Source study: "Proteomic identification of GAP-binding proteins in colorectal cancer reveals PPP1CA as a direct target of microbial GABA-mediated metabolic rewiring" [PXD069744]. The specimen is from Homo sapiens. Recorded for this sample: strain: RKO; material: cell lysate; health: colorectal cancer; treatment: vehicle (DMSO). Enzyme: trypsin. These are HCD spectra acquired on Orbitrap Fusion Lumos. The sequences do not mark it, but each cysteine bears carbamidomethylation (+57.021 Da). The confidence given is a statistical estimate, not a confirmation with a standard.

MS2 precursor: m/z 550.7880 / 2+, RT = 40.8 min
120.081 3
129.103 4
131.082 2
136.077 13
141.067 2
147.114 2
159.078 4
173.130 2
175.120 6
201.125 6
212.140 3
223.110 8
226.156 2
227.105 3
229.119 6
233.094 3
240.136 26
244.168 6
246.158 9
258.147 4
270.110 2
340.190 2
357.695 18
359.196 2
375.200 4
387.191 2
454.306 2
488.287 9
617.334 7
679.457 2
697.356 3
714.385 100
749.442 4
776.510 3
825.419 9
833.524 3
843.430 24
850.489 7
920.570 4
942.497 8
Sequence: GTVEPQ[Deamidated]LEAR (confidence 0.99)
Modified residues: deamidation on Q6
Explained intensity: 78%
Cleavages seen: 8 of 9
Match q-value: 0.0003
Source protein: Filamin-A (FLNA, P21333)
Protein positions: 428-437
Species: Homo sapiens
Stretches of unproven order: G1-T2
Fragment annotation: 131.082 (a2) | 141.067 (b2-H2O) | 159.078 (b2) | 173.130 (int TV-CO) | 175.120 (y1) | 201.125 (int TV) | 227.105 (int EP) | 229.119 (int VE) | 240.136 (b3-H2O) | 246.158 (y2) | 258.147 (b3) | 340.190 (int PQ[Deamidated]L) | 357.695 (y6²⁺) | 359.196 (a4) | 375.200 (y3) | 387.191 (b4) | 488.287 (y4) | 617.334 (y5) | 697.356 (y6-NH3) | 714.385 (y6) | 825.419 (y7-H2O) | 843.430 (y7) | 942.497 (y8)